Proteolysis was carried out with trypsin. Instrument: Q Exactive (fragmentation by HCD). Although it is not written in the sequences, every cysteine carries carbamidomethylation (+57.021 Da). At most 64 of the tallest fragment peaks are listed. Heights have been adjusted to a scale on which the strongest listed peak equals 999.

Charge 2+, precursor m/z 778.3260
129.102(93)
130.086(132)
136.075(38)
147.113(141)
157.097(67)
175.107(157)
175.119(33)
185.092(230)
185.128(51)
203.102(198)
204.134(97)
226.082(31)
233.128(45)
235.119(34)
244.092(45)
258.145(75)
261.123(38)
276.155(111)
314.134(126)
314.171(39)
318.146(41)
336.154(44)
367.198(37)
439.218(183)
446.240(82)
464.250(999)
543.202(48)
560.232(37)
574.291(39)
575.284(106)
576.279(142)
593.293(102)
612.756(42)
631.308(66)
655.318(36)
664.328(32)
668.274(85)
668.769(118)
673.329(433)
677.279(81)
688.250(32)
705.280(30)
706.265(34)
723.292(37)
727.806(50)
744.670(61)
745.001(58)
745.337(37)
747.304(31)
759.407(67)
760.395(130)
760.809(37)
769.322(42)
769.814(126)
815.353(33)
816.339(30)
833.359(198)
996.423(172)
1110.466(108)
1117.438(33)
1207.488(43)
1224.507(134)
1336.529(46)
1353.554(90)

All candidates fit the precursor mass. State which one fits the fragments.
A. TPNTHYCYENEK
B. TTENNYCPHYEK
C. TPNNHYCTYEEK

It's B: TTENNYCPHYEK.

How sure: very high
Assignments: 673.329 (y5) | 185.092 (b2-H2O) | 833.359 (y6) | 203.102 (b2) | 439.218 (y3) | 996.423 (y7) | 175.107 (a2) | 576.279 (y4) | 147.113 (y1) | 1224.507 (y9) | 130.086 (y1-NH3) | 314.134 (b3-H2O) | 769.814 (parent-NH3 2+) | 668.769 (y10-NH3 2+) | 276.155 (y2) | 1110.466 (y8) | 129.102 (y1-H2O) | 1353.554 (y10) | 668.274 (y10-H2O 2+) | 677.279 (y10 2+) | 258.145 (y2-H2O) | 727.806 (y11 2+) | 543.202 (b5-NH3) | 1336.529 (y10-NH3) | 244.092 (int(EN)) | 1207.488 (y9-NH3) | 612.756 (y9 2+) | 769.322 (parent-H2O 2+) | 136.075 (Imm-Y) | 723.292 (b6) | 560.232 (b5) | 655.318 (y5-H2O) | 706.265 (b6-NH3) | 235.119 (int(PH)) | 1117.438 (b9) | 815.353 (y6-H2O) | 226.082 (int(EN-H2O)) | 705.280 (b11 2+) | 816.339 (y6-NH3)